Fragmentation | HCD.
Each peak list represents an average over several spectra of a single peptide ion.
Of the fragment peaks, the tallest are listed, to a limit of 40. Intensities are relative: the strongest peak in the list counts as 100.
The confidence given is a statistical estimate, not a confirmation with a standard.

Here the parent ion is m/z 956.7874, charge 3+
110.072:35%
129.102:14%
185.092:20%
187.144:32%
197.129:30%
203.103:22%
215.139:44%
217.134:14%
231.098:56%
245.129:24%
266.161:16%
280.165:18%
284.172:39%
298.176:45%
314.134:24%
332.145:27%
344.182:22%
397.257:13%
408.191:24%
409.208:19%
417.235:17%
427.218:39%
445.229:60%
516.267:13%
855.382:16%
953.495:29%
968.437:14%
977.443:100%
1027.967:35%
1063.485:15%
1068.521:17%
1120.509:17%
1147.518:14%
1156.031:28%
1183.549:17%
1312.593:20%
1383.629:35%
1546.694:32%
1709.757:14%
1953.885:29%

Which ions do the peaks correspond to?
m/z 284.172: y2 +HK
m/z 397.257: y3 +L
m/z 953.495: y7
m/z 1068.521: y8 +D
m/z 1183.549: y9 +D
m/z 1312.593: y10 +E
m/z 1383.629: y11 +A
m/z 1546.694: y12 +Y
m/z 1709.757: y13 +Y
m/z 855.382: y13²⁺
m/z 1953.885: y15 +PF
m/z 977.443: y15²⁺
m/z 1027.967: y16²⁺ +T
m/z 1063.485: y17²⁺ +A
m/z 1120.509: y18²⁺ +N
m/z 1156.031: y19²⁺ +A
m/z 215.139: b2 +IT
m/z 445.229: b4 +TE
m/z 129.102: y1-H2O
m/z 266.161: y2-H2O
m/z 968.437: y15-H2O²⁺
m/z 1147.518: y19-NH3²⁺
m/z 197.129: b2-H2O
m/z 298.176: b3-H2O
m/z 427.218: b4-H2O
m/z 187.144: a2
m/z 417.235: a4
m/z 185.092: int TT-H2O
m/z 203.103: int TT
m/z 217.134: int PF-CO
m/z 231.098: int TE
m/z 245.129: int PF
m/z 314.134: int TTE-H2O
m/z 332.145: int TTE
m/z 344.182: int TEI
m/z 408.191: int PFY
m/z 110.072: H immonium

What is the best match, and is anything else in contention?
ITTEIANATPFYYAEDDHQQYLHK, high, 99%

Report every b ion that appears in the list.
b2 and b4.

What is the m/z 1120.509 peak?
Ion y18²⁺ is the peak at m/z 1120.509: the last 18 residues (NATPFYYAEDDHQQYLHK), charge 2+.

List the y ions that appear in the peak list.
y2, y3, y7, y8, y9, y10, y11, y12, y13, y15, y16, y17, y18 and y19.

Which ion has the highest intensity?
Peak at m/z 977.443, assigned y15²⁺: the last 15 residues (PFYYAEDDHQQYLHK), charge 2+.